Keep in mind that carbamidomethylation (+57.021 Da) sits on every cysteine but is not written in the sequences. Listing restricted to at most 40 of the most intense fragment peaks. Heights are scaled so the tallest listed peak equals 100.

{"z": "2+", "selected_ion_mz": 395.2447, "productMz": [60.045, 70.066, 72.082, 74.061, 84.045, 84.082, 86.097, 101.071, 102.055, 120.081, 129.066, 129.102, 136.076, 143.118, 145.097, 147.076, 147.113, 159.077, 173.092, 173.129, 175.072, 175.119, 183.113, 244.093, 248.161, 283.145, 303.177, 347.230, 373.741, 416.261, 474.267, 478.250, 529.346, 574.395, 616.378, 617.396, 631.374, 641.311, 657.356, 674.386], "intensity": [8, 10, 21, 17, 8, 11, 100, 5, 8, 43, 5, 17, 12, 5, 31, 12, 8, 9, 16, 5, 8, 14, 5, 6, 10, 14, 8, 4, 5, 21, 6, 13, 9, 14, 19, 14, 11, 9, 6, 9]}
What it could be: not identified

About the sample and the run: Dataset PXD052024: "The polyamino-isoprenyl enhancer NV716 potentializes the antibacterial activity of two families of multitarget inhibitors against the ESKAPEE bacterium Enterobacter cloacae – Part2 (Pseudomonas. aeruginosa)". Sample origin: Pseudomonas aeruginosa BWHPSA046. Recorded for this sample: strain: PAO1; material: total cell lysate; extract: streptavidin enrichment of desthiobiotin-clicked proteins. Enzyme used for proteolysis: trypsin. The experiment used Q Exactive Plus as its mass spectrometer. Multiply charged fragments may be listed at their singly charged m/z, since the data were charge-deconvoluted.